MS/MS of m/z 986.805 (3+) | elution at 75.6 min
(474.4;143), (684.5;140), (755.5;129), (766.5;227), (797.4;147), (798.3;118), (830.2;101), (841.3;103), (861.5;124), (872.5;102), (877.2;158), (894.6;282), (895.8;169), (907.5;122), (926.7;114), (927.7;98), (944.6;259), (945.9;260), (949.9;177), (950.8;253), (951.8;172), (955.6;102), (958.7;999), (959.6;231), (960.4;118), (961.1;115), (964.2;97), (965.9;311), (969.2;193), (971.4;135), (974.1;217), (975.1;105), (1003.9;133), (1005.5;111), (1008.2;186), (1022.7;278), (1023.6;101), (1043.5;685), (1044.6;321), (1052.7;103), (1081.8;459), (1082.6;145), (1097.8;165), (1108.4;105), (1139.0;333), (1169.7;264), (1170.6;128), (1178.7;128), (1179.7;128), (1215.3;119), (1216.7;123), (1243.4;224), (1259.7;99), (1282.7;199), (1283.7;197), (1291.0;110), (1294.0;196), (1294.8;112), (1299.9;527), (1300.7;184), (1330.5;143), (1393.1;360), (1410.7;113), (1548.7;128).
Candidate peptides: {"DKEPDVLFVGDSM[+15.9949]VQLM[+15.9949]QQYEIWR": "99%"}
Elemental formula: C131H200N32O42S2
Monoisotopic mass: 2957.3939 Da
Cleavages seen: 16 of 23
Precursor neutral mass: 2957.393 Da
Residues whose order the peaks leave open: D1-E3, P4-V6, G10-D11, S12-M13, Y20-E21
Labelled peaks:
474.4  y3
684.5  b6
755.5  y11++
766.5  y5
797.4  b7
830.2  b15-H2O++
872.5  y13++
894.6  y6
944.6  b8
958.7  y15++
969.2  b17++
1008.2  y16++
1022.7  y7
1023.6  y7 13C
1043.5  b9
1044.6  b9 13C
1081.8  y17++
1169.7  y8
1170.6  y8 13C
1178.7  b20++ or y19-H2O++
1243.4  b21++
1282.7  y9
1283.7  y9 13C
1294.0  y21++
1299.9  b22++
1393.1  b23++
1410.7  y10

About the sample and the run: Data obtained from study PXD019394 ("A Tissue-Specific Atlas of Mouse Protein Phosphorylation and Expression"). Taxon: Mus musculus. Recorded for this sample: run type: fraction series; material: brain; extract: whole proteome, in-gel tryptic digest; fraction: 10. Protease used: trypsin. Instrument: LTQ Orbitrap, CID. Expect fragment mass errors of up to 0.5 m/z.